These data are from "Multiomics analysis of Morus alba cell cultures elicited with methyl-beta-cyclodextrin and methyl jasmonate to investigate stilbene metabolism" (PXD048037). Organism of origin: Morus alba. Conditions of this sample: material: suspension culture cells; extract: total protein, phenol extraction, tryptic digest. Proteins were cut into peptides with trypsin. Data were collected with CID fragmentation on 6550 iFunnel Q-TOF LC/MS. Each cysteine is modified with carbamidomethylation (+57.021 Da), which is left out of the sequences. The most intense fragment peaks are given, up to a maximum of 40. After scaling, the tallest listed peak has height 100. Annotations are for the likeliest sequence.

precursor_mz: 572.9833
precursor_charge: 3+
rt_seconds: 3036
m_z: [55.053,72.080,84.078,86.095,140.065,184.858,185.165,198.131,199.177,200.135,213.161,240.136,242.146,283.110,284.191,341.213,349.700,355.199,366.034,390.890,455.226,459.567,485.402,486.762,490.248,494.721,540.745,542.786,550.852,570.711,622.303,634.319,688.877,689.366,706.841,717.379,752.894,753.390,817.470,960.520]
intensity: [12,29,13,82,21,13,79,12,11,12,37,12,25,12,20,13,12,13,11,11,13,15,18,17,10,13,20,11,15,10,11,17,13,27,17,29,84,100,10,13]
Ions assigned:
| m/z | ion |
|---|---|
| 72.08 | V immonium |
| 86.10 | L/I immonium |
| 185.17 | a2+ |
| 213.16 | b2+ |
| 341.21 | b4+ |
| 688.88 | y12++ |
| 717.38 | y13++ |
| 752.89 | y14++ |
| 753.39 | y14++ M+1 |
| 817.47 | b9-H2O+ |
Match: VIAGPGDKPM[Oxidation]IVVNYK
How sure: toss-up